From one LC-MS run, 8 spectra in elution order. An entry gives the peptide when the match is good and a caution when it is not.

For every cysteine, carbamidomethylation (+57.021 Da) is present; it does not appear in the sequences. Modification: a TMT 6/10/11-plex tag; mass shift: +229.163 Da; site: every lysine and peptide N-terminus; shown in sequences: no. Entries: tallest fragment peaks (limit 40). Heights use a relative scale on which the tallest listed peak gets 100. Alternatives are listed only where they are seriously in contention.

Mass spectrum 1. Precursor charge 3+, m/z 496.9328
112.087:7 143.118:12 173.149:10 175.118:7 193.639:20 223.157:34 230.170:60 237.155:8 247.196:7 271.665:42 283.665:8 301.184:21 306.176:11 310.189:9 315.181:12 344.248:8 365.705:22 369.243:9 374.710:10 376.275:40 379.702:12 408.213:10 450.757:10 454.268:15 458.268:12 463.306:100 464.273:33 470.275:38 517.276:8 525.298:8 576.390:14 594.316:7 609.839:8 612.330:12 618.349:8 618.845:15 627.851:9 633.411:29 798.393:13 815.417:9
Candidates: {"RSS[Phospho]SEGLSK": "fairly high", "RSSS[Phospho]EGLSK": "very low"}
Positional isomers that this scan does not fully resolve.
Modified residues: phosphorylation on S3
Chemical formula: C53[13C]8H108N15[15N]2O23P
Calculated monoisotopic mass: 1487.7751 Da
Precursor error: +1.0 ppm
Cleavages seen: 6 of 8
Peak assignments, taking the likeliest candidate:
463.306	y_2
230.170	cleaved tag
271.665	b_3-H3PO4 2+
376.275	y_1
464.273	precursor-H3PO4 3+
633.411	y_4
193.639	b_1 2+
576.390	y_3
379.702	b_5-H3PO4 2+
315.181	b_4-H3PO4 2+
408.213	b_6-H3PO4 2+
815.417	b_6-H3PO4
237.155	b_2 2+
112.087	imm R-NH3

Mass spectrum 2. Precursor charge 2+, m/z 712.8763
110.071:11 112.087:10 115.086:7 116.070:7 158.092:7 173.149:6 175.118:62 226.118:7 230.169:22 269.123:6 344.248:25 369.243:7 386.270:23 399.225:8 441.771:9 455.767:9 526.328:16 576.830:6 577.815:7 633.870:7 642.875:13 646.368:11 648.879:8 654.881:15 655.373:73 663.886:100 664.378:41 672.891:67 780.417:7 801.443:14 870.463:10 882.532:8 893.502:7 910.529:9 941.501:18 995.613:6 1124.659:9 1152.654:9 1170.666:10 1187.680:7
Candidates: {"RAS[Phospho]SPSLIER": "fairly high"}
Modified residues: phosphorylation on S3
Chemical formula: C54[13C]4H103N17[15N]O21P
Calculated monoisotopic mass: 1423.7387 Da
Precursor error: -0.5 ppm
Cleavages seen: 3 of 9
Peak assignments:
663.886	precursor-H3PO4 2+
175.118	y_1
386.270	b_1
230.169	cleaved tag
941.501	y_9-H3PO4
526.328	b_3-H3PO4
801.443	y_7
112.087	imm R-NH3
870.463	y_8-H3PO4
1152.654	b_9-H3PO4
455.767	b_7-H3PO4 2+
910.529	b_7-H3PO4
399.225	b_6-H3PO4 2+
158.092	y_1-NH3
576.830	b_9-H3PO4 2+

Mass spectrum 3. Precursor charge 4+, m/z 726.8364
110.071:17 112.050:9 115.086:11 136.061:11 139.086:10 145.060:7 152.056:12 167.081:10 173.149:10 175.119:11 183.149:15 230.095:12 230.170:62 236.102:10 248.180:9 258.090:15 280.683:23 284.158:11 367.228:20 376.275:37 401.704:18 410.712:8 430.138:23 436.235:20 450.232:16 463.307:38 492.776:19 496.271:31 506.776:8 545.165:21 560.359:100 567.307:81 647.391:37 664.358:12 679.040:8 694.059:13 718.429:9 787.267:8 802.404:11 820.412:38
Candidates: {"HEAPSS[Phospho]PISGQPCGDDQNASPSK": "medium", "HEAPS[Phospho]SPISGQPCGDDQNASPSK": "very low"}
Positional isomers that this scan does not fully resolve.
Peak assignments, taking the likeliest candidate:
560.359	y_3
567.307	b_3
230.170	cleaved tag
820.412	b_6-H3PO4
463.307	y_2
647.391	y_4
376.275	y_1
496.271	b_2
280.683	y_3 2+
430.138	int. PCGD
545.165	int. PCGDD
367.228	b_1
110.071	imm H
258.090	int. PC
664.358	b_4
230.095	int. PC-CO
284.158	b_3 2+
718.429	y_5
410.712	b_6-H3PO4 2+
145.060	int. SG

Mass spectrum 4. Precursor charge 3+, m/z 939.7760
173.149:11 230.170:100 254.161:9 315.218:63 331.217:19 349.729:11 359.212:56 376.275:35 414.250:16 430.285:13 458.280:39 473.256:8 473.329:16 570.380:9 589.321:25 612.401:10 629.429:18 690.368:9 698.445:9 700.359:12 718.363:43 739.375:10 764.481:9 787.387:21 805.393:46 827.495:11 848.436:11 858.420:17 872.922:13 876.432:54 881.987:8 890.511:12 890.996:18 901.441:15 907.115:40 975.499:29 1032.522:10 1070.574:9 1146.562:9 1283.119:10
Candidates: {"EVMESAVGNSSGSGQNEES[Phospho]PRK": "high"}
Modified residues: phosphorylation on S19
Chemical formula: C105[13C]8H188N31[15N]2O46PS
Calculated monoisotopic mass: 2816.3054 Da
Precursor error: +0.3 ppm
Cleavages seen: 11 of 21
Peak assignments:
230.170	cleaved tag
315.218	y_3 2+
359.212	b_1
876.432	b_6
805.393	b_5
718.363	b_4
907.115	precursor-H3PO4 3+
458.280	b_2
376.275	y_1
975.499	b_7
589.321	b_3
787.387	b_5-H2O
331.217	a_1
629.429	y_3
858.420	b_6-H2O
414.250	y_5-H3PO4 2+
872.922	y_15-H3PO4 2+
430.285	a_2
700.359	b_4-H2O
848.436	a_6
827.495	y_5-H3PO4
349.729	y_4-H3PO4 2+
612.401	y_3-NH3
1032.522	b_8
698.445	y_4-H3PO4
690.368	a_4
254.161	int. PR
1146.562	b_9
1070.574	y_7-H3PO4

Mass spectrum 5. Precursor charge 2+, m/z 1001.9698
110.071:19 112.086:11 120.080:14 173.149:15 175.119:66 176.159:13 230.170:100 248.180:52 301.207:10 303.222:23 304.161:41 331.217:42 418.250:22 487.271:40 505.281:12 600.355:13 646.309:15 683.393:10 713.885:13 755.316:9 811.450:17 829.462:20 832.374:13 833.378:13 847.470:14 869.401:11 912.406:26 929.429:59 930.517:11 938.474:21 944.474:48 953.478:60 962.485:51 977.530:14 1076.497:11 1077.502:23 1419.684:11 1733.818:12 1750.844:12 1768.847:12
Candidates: {"TSSLT[Phospho]QFPPSQSEER": "fairly high", "TSS[Phospho]LTQFPPSQSEER": "very low"}
Positional isomers that this scan does not fully resolve.
Modified residues: phosphorylation on T5
Chemical formula: C79[13C]4H133N21[15N]O33P
Calculated monoisotopic mass: 2001.9248 Da
Precursor error: +0.1 ppm
Cleavages seen: 8 of 14
Peak assignments, taking the likeliest candidate:
230.170	cleaved tag
175.119	y_1
929.429	y_8
331.217	b_1
304.161	y_2
487.271	b_3-H2O
912.406	y_8-NH3
303.222	a_1
418.250	b_2
829.462	b_6-H3PO4
120.080	imm F
600.355	b_4-H2O
833.378	y_7 M+1
832.374	y_7
505.281	b_3
112.086	imm R-NH3
1076.497	y_9

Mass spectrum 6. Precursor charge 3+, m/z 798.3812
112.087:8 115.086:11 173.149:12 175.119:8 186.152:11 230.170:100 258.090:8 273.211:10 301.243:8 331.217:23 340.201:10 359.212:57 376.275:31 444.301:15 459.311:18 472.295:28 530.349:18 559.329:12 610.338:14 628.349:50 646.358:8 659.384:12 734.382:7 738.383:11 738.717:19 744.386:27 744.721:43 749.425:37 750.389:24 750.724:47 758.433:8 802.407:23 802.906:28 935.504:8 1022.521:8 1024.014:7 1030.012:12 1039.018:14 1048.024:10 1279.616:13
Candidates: {"EISSPARPCS[Phospho]FEEAM[Oxidation]K": "low", "EISS[Phospho]PARPCSFEEAM[Oxidation]K": "very low"}
Positional isomers that this scan does not fully resolve.
Peak assignments, taking the likeliest candidate:
230.170	cleaved tag
359.212	b_1
628.349	b_4-H2O
376.275	y_1
472.295	b_2
331.217	a_1
530.349	y_3-CH4SO
459.311	y_2-CH4SO
444.301	a_2
559.329	b_3
935.504	y_6-CH4SO
646.358	b_4
112.087	imm R-NH3

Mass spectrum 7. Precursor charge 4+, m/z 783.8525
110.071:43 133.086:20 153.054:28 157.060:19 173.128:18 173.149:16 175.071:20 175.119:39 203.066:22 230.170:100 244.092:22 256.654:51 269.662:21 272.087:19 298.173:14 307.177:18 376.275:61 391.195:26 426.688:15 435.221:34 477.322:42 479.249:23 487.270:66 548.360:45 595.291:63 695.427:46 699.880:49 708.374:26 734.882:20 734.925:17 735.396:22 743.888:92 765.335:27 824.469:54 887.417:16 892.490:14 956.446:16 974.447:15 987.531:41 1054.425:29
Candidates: {"STS[Phospho]PTSDSISSSSSSADDHYEFATK": "medium", "ST[Phospho]SPTSDSISSSSSSADDHYEFATK": "very low", "S[Phospho]TSPTSDSISSSSSSADDHYEFATK": "very low"}
Positional isomers that this scan does not fully resolve.
Peak assignments, taking the likeliest candidate:
230.170	cleaved tag
487.270	b_3-H3PO4
376.275	y_1
824.469	y_5
695.427	y_4
548.360	y_3
110.071	imm H
477.322	y_2
987.531	y_6
1054.425	b_8-H2O
765.335	b_5-H2O
974.447	y_16 2+

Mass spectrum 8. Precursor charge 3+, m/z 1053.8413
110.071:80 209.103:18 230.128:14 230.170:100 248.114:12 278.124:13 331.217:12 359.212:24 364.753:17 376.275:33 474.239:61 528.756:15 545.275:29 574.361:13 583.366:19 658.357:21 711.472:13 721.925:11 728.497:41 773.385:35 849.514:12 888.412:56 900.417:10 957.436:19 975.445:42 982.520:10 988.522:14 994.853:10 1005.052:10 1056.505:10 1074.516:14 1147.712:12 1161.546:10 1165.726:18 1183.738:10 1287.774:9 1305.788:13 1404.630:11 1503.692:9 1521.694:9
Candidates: {"EDALDDSVSSSSVHAS[Phospho]PLASS[Phospho]PVRK": "medium", "EDALDDSVSSSS[Phospho]VHASPLASS[Phospho]PVRK": "very low"}
Positional isomers that this scan does not fully resolve.
Peak assignments, taking the likeliest candidate:
230.170	cleaved tag
110.071	imm H
474.239	b_2
888.412	b_6
975.445	b_7
728.497	y_4
773.385	b_5
376.275	y_1
545.275	b_3
359.212	b_1
658.357	b_4
583.366	y_9-H3PO4 2+
957.436	b_7-H2O
1165.726	y_9-H3PO4
209.103	int. HA
364.753	y_4 2+
1074.516	b_8
711.472	y_4-NH3
331.217	a_1
1404.630	b_12-H2O
982.520	y_6
1161.546	b_9
1056.505	b_8-H2O
1503.692	b_13-H2O

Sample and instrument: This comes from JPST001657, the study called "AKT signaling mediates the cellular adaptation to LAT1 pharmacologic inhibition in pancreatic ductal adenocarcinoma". Material from Homo sapiens was analysed. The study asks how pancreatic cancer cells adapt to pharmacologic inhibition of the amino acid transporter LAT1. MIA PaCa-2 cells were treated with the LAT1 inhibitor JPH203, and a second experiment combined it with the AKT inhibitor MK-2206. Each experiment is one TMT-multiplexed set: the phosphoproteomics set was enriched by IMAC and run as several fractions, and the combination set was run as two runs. Cell lysates digested, labelled with tandem mass tags, phosphopeptides enriched by immobilized metal affinity chromatography (stepwise elution fractions); LC-MS/MS on a Q Exactive with MS2-based TMT quantitation. The peptides come from proteins digested with trypsin. MS used: Q Exactive.